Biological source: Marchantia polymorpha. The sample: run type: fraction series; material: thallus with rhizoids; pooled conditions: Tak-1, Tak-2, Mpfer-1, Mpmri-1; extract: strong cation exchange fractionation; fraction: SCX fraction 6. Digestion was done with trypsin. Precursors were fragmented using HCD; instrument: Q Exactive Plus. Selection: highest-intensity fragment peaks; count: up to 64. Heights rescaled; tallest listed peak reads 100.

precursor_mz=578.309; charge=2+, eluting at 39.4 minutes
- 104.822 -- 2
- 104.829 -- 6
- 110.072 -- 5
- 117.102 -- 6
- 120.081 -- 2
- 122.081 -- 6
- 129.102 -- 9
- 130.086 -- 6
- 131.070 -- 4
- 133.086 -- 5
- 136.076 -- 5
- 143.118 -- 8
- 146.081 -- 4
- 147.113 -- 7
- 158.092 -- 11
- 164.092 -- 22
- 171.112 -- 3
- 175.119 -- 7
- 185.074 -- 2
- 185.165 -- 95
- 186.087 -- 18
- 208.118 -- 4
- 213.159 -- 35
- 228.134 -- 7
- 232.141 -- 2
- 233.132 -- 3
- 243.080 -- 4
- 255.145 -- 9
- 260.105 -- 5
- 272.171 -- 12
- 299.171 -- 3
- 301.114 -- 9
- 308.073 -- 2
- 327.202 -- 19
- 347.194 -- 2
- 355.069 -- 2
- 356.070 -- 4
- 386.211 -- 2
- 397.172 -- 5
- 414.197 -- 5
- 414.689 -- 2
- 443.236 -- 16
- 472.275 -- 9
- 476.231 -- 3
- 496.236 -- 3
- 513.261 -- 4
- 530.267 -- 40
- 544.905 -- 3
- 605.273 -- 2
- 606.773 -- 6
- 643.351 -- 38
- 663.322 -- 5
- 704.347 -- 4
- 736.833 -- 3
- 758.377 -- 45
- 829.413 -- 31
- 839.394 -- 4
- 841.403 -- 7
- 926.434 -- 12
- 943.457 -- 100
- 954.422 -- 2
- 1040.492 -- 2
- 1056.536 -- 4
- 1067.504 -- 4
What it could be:
- VINADLSGNPR, probability 99%
Modifications: none
Formula: C48H82N16O17
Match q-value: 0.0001
Order not fixed by the main ion series: none
Fragment annotation:
175.119  y1
272.171  y2
386.211  y3
443.236  y4
530.267  y5
643.351  y6
758.377  y7
829.413  y8
943.457  y9
1056.536  y10
213.159  b2
327.202  b3
513.261  b5
158.092  y1-NH3
255.145  y2-NH3
926.434  y9-NH3
496.236  b5-NH3
185.165  a2
186.087  int(NA)
228.134  int(IN)
299.171  int(INA)
301.114  int(NAD)
414.197  int(INAD)
Probably mixed in: VC(cam)M(ox)LGDAQHVEEAEK (3+, m/z 577.93): y1 147.113, b2 260.105, y3 347.194, y4 476.231, y5 605.273, y6 704.347, y7 841.403, y9 1040.492